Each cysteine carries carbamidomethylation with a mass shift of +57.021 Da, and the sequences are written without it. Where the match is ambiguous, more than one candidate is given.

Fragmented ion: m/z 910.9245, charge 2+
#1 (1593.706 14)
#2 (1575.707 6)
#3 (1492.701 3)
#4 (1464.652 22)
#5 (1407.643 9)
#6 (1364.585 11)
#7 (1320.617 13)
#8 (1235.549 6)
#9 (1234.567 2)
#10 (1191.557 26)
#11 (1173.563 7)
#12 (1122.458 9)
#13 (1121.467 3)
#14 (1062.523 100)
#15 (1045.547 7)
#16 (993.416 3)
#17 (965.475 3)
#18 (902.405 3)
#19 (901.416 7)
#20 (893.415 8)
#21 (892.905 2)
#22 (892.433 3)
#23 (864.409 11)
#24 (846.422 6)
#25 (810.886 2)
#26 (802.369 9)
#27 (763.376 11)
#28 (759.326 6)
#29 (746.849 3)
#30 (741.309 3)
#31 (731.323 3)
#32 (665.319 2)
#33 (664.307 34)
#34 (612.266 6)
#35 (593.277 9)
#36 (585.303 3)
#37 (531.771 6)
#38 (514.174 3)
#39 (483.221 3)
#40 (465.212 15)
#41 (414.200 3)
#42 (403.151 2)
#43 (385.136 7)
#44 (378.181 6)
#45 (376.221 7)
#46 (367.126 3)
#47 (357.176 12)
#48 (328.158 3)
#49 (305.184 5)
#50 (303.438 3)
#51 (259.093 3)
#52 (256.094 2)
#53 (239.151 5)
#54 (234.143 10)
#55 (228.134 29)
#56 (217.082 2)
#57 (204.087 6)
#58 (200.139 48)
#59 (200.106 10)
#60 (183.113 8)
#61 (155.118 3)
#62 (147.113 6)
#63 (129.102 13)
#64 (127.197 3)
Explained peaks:
mz,ion
147.113,y1
378.181,y3
465.212,y4
593.277,y5
664.307,y6
763.376,y7
864.409,y8
965.475,y9
1062.523,y10
531.771,y10(2+)
1191.557,y11
1320.617,y12
1407.643,y13
1464.652,y14
1593.706,y15
228.134,b2
357.176,b3
414.200,b4
759.326,b7
129.102,y1-18
846.422,y8-18
1173.563,y11-18
1575.707,y15-18
483.221,b5-18
612.266,b6-18
741.309,b7-18
200.139,a2
731.323,a7
902.405,p-17(2+)
217.082,int. SE
259.093,int. EE
First choice: NIEGSEEPTTVAQSCAK (prob. 0.99)
Calculated monoisotopic mass: 1819.8258 Da; Error: +4.7 ppm; Intensity explained: 73%; Bond coverage: 14 of 16; Precursor neutral mass: 1819.834 Da

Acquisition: The protease used was trypsin. Fragmentation mode: HCD.